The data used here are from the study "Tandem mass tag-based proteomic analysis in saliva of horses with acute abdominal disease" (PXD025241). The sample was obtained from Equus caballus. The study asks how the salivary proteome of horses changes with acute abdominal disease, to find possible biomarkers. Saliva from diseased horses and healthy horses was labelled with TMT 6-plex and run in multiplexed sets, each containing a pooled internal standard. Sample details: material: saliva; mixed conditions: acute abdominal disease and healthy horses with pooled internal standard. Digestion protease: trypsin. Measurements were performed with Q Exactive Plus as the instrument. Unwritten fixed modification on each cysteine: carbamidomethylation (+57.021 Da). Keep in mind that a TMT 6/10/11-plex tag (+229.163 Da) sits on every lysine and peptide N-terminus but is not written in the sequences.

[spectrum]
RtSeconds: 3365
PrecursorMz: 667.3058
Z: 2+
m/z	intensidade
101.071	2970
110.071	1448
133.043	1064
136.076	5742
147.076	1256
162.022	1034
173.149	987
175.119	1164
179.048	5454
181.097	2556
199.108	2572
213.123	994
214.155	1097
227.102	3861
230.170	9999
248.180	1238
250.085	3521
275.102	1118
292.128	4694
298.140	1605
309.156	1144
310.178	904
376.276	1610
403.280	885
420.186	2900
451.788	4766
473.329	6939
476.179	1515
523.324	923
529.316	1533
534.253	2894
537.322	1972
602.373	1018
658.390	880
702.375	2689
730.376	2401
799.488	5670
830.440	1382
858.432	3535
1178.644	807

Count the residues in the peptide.
The peptide is 10 residues long.

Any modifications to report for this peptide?
Negative.

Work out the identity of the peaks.
101.07 is immonium Q, 133.04 is immonium C(cam), 179.05 is y1, 230.17 is cleaved tag, 250.09 is y2, 476.18 is y4, 534.25 is b3, 702.38 is a5, 730.38 is b5, 830.44 is a6, 858.43 is b6

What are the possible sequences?
SCGPVQPEAC [confident]